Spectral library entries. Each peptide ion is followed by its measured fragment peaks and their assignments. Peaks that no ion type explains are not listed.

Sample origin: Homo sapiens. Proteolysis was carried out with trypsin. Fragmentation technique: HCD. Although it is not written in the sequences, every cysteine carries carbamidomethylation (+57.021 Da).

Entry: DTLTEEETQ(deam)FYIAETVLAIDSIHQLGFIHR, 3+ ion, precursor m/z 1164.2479
[215.136,17] (int TL)
[217.083,29] (b2)
[312.155,42] (b3-18)
[431.210,23] (b4)
[542.251,22] (b5-18)
[560.253,19] (b5)
[629.348,24] (y5)
[689.312,17] (b6)
[818.328,24] (b7)
[1007.548,32] (y8)
[1067.110,19] (y19(2+))
[1207.670,27] (y10)
[1222.152,43] (y21(2+))
[1222.655,78] (y21(2+) isotope)
[1278.160,29] (y22-17(2+))
[1286.677,50] (y22(2+))
[1322.693,39] (y11)
[1337.205,100] (y23(2+))
[1401.735,61] (y24(2+))
[1435.775,29] (y12)
[1457.746,17] (y25-17(2+))
[1466.259,71] (y25(2+))
[1506.812,30] (y13)
[1530.788,80] (y26(2+))
[1619.876,33] (y14)
Match probability: 0.99

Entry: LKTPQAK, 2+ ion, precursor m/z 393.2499
[129.103,100] (y1-18)
[130.087,4] (y1-17)
[147.114,4] (y1)
[171.114,1] (int TP-28)
[198.125,1] (int PQ-28)
[199.109,1] (int TP)
[200.104,2] (int QA)
[200.141,2] (y2-18)
[218.151,9] (y2)
[224.177,2] (b2-18)
[225.161,4] (b2-17)
[226.120,12] (int PQ)
[242.188,19] (b2)
[297.157,7] (int PQA)
[309.158,16] (int TPQ-18)
[325.225,3] (b3-18)
[327.168,2] (int TPQ)
[327.703,3] (y6-18(2+))
[328.199,10] (y3-18)
[329.183,10] (y3-17)
[336.708,3] (y6(2+))
[343.236,3] (b3)
[346.211,6] (y3)
[384.245,7] (precursor-18(2+))
[398.206,8] (int TPQA)
[425.253,3] (y4-18)
[443.264,41] (y4)
[526.302,29] (y5-18)
[544.313,59] (y5)
[621.376,1] (b6-18)
[654.397,3] (y6-18)
[672.408,7] (y6)
Match probability: 0.99

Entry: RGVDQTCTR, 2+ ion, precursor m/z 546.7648
[112.087,7] (imm. R-17)
[133.043,9] (imm. C(cam))
[157.109,8] (y1-18)
[158.092,12] (y1-17)
[175.119,42] (y1)
[197.103,5] (b2-17)
[259.140,10] (y2-17)
[313.198,5] (b3)
[411.198,13] (b4-17)
[419.172,7] (y3-17)
[428.225,67] (b4)
[436.197,6] (y3)
[537.243,7] (y4)
[537.759,9] (precursor-18(2+))
[538.251,100] (precursor-17(2+))
[556.284,14] (b5)
[629.338,5] (a6)
[639.322,7] (b6-18)
[647.295,4] (y5-18)
[648.279,4] (y5-17)
[657.330,15] (b6)
[665.303,63] (y5)
[780.330,13] (y6)
[789.369,6] (a7)
[800.341,4] (b7-17)
[817.360,8] (b7)
[879.406,6] (y7)
[890.421,8] (a8)
[918.409,8] (b8)
[936.421,28] (y8)
Match probability: 0.99

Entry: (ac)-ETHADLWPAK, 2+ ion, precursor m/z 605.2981
[110.071,25] (imm. H)
[129.102,31] (y1-18)
[130.086,18] (y1-17)
[144.066,12] (a1)
[147.113,48] (y1)
[159.091,25] (imm. W)
[169.097,8] (int PA)
[201.125,4] (y2-17)
[218.150,15] (y2)
[245.112,10] (a2)
[255.097,11] (b2-18)
[315.203,100] (y3)
[392.157,13] (b3-18)
[410.165,5] (b3)
[469.247,65] (y8(2+))
[481.202,6] (b4)
[501.283,15] (y4)
[519.771,18] (y9(2+))
[578.219,14] (b5-18)
[596.289,56] (precursor-18(2+))
[614.366,12] (y5)
[691.303,23] (b6-18)
[709.317,47] (b6)
[729.390,19] (y6)
[800.429,44] (y7)
[867.402,14] (a7)
[877.377,8] (b7-18)
[895.395,27] (b7)
[937.487,32] (y8)
[1063.484,6] (b9)
Match probability: 0.99

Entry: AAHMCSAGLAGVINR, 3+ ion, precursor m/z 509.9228
[104.054,6] (imm. M)
[110.072,18] (imm. H)
[158.093,7] (y1-17)
[175.120,32] (y1)
[228.135,16] (int AGV)
[272.136,15] (y2-17)
[280.141,24] (b3)
[289.163,14] (y2)
[299.173,24] (int GLAG)
[385.221,6] (y3-17)
[402.247,45] (y3)
[411.182,9] (b4)
[501.318,14] (y4)
[558.337,100] (y5)
[571.210,7] (b5)
[629.375,64] (y6)
[640.231,6] (b6-18)
[658.242,8] (b6)
[729.285,3] (b7)
[758.306,7] (a8)
[786.304,57] (b8)
[799.479,6] (y8)
[899.390,13] (b9)
Match probability: 0.99